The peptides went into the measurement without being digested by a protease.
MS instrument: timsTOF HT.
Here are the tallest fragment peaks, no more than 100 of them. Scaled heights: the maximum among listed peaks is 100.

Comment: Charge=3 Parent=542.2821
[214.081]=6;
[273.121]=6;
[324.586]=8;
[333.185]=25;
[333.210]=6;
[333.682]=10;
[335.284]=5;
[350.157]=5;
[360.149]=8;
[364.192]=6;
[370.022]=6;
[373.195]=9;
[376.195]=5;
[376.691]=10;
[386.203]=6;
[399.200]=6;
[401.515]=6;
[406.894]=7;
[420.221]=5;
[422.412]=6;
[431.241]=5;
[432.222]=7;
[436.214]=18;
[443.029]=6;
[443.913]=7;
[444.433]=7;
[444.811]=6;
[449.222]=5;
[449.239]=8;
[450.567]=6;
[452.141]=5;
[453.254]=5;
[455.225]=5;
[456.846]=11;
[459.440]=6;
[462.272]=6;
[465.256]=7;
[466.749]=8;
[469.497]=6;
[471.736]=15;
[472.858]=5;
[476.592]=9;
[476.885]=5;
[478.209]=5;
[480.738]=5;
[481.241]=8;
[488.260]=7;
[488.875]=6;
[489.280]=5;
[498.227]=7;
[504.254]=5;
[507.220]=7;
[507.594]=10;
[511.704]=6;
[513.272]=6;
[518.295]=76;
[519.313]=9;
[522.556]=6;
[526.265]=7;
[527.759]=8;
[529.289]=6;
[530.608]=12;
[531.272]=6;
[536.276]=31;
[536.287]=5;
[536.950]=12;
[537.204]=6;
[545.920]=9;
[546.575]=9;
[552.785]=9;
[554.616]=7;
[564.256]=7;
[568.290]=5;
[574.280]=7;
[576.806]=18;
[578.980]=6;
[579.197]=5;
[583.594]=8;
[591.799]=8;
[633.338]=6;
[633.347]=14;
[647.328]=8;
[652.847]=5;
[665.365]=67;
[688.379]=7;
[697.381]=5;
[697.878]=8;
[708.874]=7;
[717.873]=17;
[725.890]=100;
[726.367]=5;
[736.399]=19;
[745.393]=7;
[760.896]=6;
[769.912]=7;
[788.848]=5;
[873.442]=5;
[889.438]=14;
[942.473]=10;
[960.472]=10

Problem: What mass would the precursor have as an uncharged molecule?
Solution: The value is 1623.824 Da, the product of (m/z − 1.00728) and 3.

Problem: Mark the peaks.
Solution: y3+ +VKS 333.21 | y5+ +GQ 518.30 | y6+ +F 665.37 | y6++ 333.19 | y7+ +A 736.40 | y12++ 576.81 | y13++ +L 633.35 | y14++ +Q 697.38 | y14+++ 465.26 | y15++ +G 725.89 | y16+++ +S 513.27 | b4+ 360.15 | b8+ 745.39 | b8++ 373.20 | b10+ +GS 889.44 | b11+ +A 960.47 | b11++ 480.74 | y9-NH3++ 432.22 | y12-NH3++ 568.29 | y14-H2O++ 688.38 | y16-NH3++ 760.90 | b3-H2O+ 214.08 | b5-H2O+ 455.23 | b8-H2O++ 364.19 | b10-H2O++ 436.21 | b11-H2O+ 942.47 | b11-H2O++ 471.74 | b13-NH3++ 574.28 | prec-H2O+++ 536.28 | internal SGQ 273.12 | internal SGQL 386.20 | y14++ 13C 697.88

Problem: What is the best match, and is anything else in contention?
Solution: SSGQLKSGGSAFGQVKS [99%]